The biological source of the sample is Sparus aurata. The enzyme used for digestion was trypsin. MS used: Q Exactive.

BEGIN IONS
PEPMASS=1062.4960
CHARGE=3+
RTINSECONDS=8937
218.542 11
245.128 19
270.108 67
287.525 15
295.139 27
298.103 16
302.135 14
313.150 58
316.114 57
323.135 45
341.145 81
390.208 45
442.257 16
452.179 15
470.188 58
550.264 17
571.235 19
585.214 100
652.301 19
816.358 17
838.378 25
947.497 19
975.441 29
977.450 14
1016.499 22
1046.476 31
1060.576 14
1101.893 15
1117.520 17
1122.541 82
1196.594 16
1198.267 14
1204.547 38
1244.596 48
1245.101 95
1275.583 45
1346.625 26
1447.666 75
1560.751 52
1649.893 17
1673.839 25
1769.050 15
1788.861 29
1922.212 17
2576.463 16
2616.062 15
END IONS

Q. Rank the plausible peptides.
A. (pyro)-QGTAEDLPFPDGSVDLLTAASAAHWFDQSR (prob. 99%)

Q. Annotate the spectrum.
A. 245.13 = PF internal, 270.11 = b3, 298.10 = AED-H2O internal, 302.14 = TAE internal, 313.15 = a4, 316.11 = AED internal, 323.14 = b4-H2O, 341.15 = b4, 390.21 = y3, 452.18 = b5-H2O, 470.19 = b5, 571.24 = PDGSVD internal, 585.21 = b6, 652.30 = y5, 838.38 = y6, 975.44 = y7, 1016.50 = y19(2+), 1046.48 = y8, 1117.52 = y9, 1122.54 = y21(2+), 1204.55 = y10, 1244.60 = y23(2+), 1245.10 = y23(2+) iso1, 1275.58 = y11, 1346.63 = y12, 1447.67 = y13, 1560.75 = y14, 1673.84 = y15, 1788.86 = y16

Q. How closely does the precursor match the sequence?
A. Theoretical m/z 1062.4985; mass error -2.4 ppm.

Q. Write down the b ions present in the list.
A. b3, b4, b5 and b6.

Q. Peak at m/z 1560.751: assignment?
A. m/z: 1560.751 | Ion: y14 | Description: the last 14 residues (LTAASAAHWFDQSR), charge 1+